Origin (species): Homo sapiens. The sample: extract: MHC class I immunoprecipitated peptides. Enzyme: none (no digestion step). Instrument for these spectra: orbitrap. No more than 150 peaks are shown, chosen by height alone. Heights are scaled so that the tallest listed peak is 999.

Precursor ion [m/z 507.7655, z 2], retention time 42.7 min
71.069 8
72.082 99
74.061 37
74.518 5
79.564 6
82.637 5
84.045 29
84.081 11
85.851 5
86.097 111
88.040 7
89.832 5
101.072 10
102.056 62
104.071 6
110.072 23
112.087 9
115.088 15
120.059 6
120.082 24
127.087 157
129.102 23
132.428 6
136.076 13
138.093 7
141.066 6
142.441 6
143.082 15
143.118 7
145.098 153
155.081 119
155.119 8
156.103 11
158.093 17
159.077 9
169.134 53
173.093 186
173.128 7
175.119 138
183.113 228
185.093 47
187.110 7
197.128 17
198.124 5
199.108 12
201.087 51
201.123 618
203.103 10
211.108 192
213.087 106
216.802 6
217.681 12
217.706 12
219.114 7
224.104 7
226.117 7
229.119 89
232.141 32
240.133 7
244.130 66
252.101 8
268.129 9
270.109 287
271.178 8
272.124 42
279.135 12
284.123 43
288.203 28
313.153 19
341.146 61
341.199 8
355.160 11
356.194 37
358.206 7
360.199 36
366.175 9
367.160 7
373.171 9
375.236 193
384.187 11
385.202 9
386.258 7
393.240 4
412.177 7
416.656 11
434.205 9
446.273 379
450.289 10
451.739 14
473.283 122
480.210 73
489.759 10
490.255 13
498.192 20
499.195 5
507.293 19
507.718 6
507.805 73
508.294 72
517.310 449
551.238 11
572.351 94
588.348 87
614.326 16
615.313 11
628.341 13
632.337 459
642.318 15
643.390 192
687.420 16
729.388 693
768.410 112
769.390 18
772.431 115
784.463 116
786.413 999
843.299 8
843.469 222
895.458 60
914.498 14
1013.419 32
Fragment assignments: 786.413 (y8); 729.388 (y7); 201.123 (a2); 632.337 (y6); 517.310 (y5); 446.273 (y4); 270.109 (int. GPD); 375.236 (y3); 211.108 (b2-H2O); 127.087 (int. GP-CO); 175.119 (y1); 155.081 (int. GP); 86.097 (immonium L/I); 213.087 (int. PD); 72.082 (immonium V); 229.119 (b2); 480.210 (b5-H2O); 102.056 (a1); 341.146 (int. GPDA); 185.093 (int. PD-CO); 284.123 (int. PDA); 356.194 (y7-H2O²⁺); 84.045 (immonium E-H2O); 288.203 (y2); 769.390 (y8-NH3); 158.093 (y1-NH3); 614.326 (y6-H2O); 143.082 (int. AA); 115.088 (int. AA-CO); 615.313 (y6-NH3); 355.160 (int. PDAA); 112.087 (immonium R-NH3); 159.077 (int. AS); 268.129 (b3-H2O); 271.178 (y2-NH3); 358.206 (y3-NH3); 88.040 (immonium D); 141.066 (int. AS-H2O)
Rank 1: EVGPDAASLR
Confidence: 99%
Mods: none | Error: +2.2 ppm | Explained intensity: 67% | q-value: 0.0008 | Protein: ATP-binding cassette sub-family C member 5 (ABCC5, O15440) | Protein positions: 159-168 | Taxon: Homo sapiens | Measured neutral mass: 1013.516 Da | Residues the ladder does not order: E1-V2
Probable second peptide in the scan: TAAEAVLQGR (2+, m/z 508.28): 173.093 (b2); 232.141 (y2); 244.130 (b3); 360.199 (y3); 373.171 (b4); 473.283 (y4); 572.351 (y5); 643.390 (y6); 772.431 (y7); 843.469 (y8)